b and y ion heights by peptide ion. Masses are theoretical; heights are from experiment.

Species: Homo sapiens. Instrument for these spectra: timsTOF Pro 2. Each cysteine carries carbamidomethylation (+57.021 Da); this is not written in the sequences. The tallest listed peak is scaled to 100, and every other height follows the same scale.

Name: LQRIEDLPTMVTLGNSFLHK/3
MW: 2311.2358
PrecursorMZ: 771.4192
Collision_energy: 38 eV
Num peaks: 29
284.172 24 y2
378.206 26 b6^2
397.256 38 y3
398.251 41 b3
401.714 45 y7^2
458.256 11 y8^2
483.274 41 b8^2
508.780 90 y9^2
511.335 47 b4
533.798 83 b9^2
544.324 24 y4
599.318 33 b10^2
623.834 52 y11^2
631.356 85 y5
674.358 10 y12^2
699.377 71 b12^2
745.399 60 y6
755.405 90 b6
784.429 27 b14^2
802.421 93 y7
868.489 96 b7
915.505 77 y8
958.501 50 b17^2
1016.552 100 y9
1066.589 40 b9
1115.621 61 y10
1197.630 23 b10
1246.661 55 y11
1397.746 22 b12

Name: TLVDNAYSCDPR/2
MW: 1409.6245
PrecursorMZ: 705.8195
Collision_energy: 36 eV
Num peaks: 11
215.139 14 b2
272.172 48 y2
429.234 8 b4
547.229 15 y4
614.314 16 b6
634.261 100 y5
797.325 46 y6
868.362 50 y7
982.405 43 y8
1097.432 46 y9
1196.500 40 y10

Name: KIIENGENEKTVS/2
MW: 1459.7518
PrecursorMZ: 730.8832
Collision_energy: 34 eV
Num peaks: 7
484.313 53 b4
563.304 28 y5
598.356 100 b5
898.463 56 b8
1027.505 33 b9
1155.600 28 b10
1219.580 60 y11

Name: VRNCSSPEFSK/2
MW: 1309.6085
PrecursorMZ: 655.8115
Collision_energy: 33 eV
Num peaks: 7
381.213 20 y3
617.282 98 b5
704.314 89 b6
801.367 39 b7
930.410 100 b8
1077.478 41 b9
1164.510 19 b10

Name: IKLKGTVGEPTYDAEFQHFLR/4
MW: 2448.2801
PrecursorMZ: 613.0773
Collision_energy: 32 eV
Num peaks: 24
242.186 49 b2
288.203 64 y2
424.232 61 y6^2
435.271 10 y3
463.787 45 b9^2
488.754 83 y7^2
524.272 13 y8^2
572.330 39 y4
581.786 92 y9^2
641.434 36 b6
663.317 12 y10^2
700.389 47 y5
713.841 100 y11^2
740.503 44 b7
762.367 25 y12^2
797.524 29 b8
847.457 70 y6
926.567 48 b9
976.500 24 y7
1047.537 58 y8
1048.016 21 y18^2
1124.667 65 b11
1162.564 21 y9
1325.627 22 y10

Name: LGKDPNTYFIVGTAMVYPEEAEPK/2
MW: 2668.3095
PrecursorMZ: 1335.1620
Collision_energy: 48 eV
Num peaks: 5
414.235 89 b4
1149.594 100 b10
1248.662 67 b11
1263.593 18 y11
1477.769 42 b14

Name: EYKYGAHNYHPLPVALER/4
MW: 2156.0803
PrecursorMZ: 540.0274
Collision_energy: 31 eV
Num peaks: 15
294.179 17 y5^2
304.162 41 y2
342.706 48 y6^2
417.246 22 y3
421.208 35 b3
425.198 42 b7^2
482.220 24 b8^2
488.283 40 y4
584.271 28 b4
587.351 99 y5
684.404 100 y6
894.541 16 y8
1031.600 37 y9
1126.495 7 b9
1263.554 16 b10

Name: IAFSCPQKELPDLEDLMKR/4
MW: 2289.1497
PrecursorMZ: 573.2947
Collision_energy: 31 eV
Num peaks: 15
303.214 31 y2
434.254 100 y3
510.263 98 y8^2
547.338 70 y4
558.790 52 y9^2
615.332 72 y10^2
662.365 70 y5
743.900 33 y12^2
791.408 24 y6
856.456 59 y14^2
1019.519 46 y8
1061.508 12 b9
1116.572 71 y9
1229.656 83 y10
1486.793 40 y12

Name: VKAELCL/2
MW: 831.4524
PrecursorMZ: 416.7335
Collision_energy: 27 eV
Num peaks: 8
292.133 73 y2
299.208 100 b3
405.217 94 y3
428.250 75 b4
541.334 69 b5
605.296 80 y5
701.365 34 b6
733.391 54 y6

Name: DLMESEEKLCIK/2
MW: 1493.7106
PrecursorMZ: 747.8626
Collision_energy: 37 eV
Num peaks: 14
260.197 27 y2
360.159 31 b3
420.228 31 y3
489.201 21 b4
533.312 14 y4
661.407 38 y5
705.276 20 b6
790.449 30 y6
919.492 51 y7
1006.524 100 y8
1075.498 20 b9
1135.566 42 y9
1235.528 10 b10
1266.607 23 y10

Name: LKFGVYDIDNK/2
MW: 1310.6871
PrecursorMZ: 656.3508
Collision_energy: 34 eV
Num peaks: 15
242.186 47 b2
261.156 25 y2
376.183 33 y3
389.255 55 b3
489.267 64 y4
545.345 48 b5
604.294 100 y5
767.357 71 y6
823.435 50 b7
866.425 40 y7
923.447 87 y8
936.519 12 b8
1051.546 26 b9
1070.515 48 y9
1165.589 20 b10